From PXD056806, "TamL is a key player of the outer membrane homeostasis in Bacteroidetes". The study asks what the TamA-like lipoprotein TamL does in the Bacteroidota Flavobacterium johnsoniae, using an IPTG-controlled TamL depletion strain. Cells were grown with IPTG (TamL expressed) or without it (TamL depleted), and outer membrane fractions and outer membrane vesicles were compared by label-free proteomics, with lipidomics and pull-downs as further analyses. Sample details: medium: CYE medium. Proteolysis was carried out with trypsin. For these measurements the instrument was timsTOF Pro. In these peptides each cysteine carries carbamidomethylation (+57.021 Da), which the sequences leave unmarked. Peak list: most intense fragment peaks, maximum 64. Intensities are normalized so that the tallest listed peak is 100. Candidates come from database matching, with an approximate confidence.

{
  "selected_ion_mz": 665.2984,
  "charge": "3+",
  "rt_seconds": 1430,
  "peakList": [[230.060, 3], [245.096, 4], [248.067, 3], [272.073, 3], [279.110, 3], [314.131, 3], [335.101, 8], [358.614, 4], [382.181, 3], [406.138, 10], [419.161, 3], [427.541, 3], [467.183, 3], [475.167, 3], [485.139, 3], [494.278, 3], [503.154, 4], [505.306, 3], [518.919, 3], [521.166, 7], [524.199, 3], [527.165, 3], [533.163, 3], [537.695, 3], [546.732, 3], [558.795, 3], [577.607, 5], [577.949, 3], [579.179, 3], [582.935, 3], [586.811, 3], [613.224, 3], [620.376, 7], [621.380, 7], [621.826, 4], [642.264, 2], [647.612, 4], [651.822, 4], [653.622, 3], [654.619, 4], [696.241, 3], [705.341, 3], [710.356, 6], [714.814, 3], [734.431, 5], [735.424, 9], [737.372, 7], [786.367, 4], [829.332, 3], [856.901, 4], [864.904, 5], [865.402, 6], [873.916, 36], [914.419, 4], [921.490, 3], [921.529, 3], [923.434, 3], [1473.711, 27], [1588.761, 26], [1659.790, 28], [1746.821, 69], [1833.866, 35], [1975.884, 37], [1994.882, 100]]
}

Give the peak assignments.
y5 = 620.376, y6 = 734.431, y11 2+ = 621.826, y14 = 1473.711, y14 2+ = 737.372, y15 = 1588.761, y16 = 1659.790, y17 = 1746.821, y17 2+ = 873.916, y18 = 1833.866, b2 = 248.067, b3 = 335.101, b4 = 406.138, b5 = 521.166, b12 2+ = 537.695, y4-H2O = 505.306, y15-NH3 2+ = 786.367, y17-H2O 2+ = 864.904, y17-NH3 2+ = 865.402, b2-H2O = 230.060, b5-H2O = 503.154

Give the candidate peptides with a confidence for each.
CSSADGSSAGGHWNPTFKK
ID confidence: very high, 99%

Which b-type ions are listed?
b2, b3, b4, b5 and b12.

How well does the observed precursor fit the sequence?
The error is -0.7 ppm relative to the theoretical m/z of 665.2989.

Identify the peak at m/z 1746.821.
It is y17 at m/z 1746.821: the last 17 residues (SADGSSAGGHWNPTFKK), charge 1+.